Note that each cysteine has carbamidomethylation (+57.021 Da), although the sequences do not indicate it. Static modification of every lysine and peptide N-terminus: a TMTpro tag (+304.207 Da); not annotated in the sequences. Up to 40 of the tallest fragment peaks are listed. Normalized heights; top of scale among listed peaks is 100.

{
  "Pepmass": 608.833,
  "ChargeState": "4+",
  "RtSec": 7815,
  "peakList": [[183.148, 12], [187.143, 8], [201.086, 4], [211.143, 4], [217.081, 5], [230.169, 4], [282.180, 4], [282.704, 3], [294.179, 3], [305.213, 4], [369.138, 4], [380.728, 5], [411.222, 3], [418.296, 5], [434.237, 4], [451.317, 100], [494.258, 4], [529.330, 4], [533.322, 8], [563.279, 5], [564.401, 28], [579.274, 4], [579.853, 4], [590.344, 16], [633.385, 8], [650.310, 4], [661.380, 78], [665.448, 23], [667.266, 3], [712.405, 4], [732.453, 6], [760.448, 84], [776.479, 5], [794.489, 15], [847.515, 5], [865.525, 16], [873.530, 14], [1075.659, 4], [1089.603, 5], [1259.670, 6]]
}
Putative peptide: IDGAVISEST[Phospho]PIAETIK 0.90; else IDGAVISES[Phospho]TPIAETIK 0.10
Positional isomers that this scan does not fully resolve.
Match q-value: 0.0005; Precursor neutral mass: 2431.303 Da; Order not fixed by the main ion series: S7-E8, S9-T10, P11-I12
Explained peaks (top candidate):
* 451.32 = y1
* 564.40 = y2
* 282.70 = y2^2
* 665.45 = y3
* 794.49 = y4
* 865.53 = y5
* 1075.66 = y7
* 418.30 = b1
* 533.32 = b2
* 590.34 = b3
* 661.38 = b4
* 760.45 = b5
* 873.53 = b6
* 1089.60 = b8
* 776.48 = y4-H2O
* 847.52 = y5-H2O
* 529.33 = y7-H2O^2
* 579.85 = y8-H3PO4^2
* 1259.67 = b10-H3PO4
* 633.39 = a4
* 732.45 = a5
* 183.15 = internal PI-CO
* 201.09 = internal AE
* 211.14 = internal PI
* 217.08 = internal SE
* 282.18 = internal PIA
* 411.22 = internal PIAE
* 305.21 = tag ion

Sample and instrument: Conditions of this sample: fraction: 6. Digestion was done with trypsin. Fragmented by HCD.